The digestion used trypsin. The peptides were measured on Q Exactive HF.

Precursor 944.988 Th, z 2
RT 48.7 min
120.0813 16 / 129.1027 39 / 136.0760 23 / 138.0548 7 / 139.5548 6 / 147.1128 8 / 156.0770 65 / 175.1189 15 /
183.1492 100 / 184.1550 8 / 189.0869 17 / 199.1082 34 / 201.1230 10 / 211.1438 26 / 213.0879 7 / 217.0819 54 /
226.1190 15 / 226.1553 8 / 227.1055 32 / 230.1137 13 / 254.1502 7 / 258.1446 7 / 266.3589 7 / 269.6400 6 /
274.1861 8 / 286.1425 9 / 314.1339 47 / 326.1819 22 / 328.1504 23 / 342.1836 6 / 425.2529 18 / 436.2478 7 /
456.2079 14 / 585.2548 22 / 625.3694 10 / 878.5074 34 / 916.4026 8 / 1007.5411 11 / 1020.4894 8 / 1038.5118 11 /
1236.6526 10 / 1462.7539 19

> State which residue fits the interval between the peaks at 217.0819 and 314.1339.
The observed gap, 97.0520, agrees with the residue mass of proline (P), 97.0528.

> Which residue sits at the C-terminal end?
H = histidine.

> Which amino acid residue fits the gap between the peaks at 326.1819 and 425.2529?
A difference of 99.0710 is observed; it matches valine (V), residue mass 99.0684.

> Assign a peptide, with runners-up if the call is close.
SEPIPETQEGPVTVVVAH
P(correct): 0.99

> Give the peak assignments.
{"y1": 156.0770, "a2": 189.0869, "b2": 217.0819, "int(GPV)": 254.1502, "a3": 286.1425, "b3": 314.1339, "y3": 326.1819, "int(PET)": 328.1504, "y4": 425.2529, "int(PETQ)": 456.2079, "int(PETQE)": 585.2548, "y6": 625.3694, "y9": 878.5074, "y10": 1007.5411, "y12": 1236.6526, "y14": 1462.7539}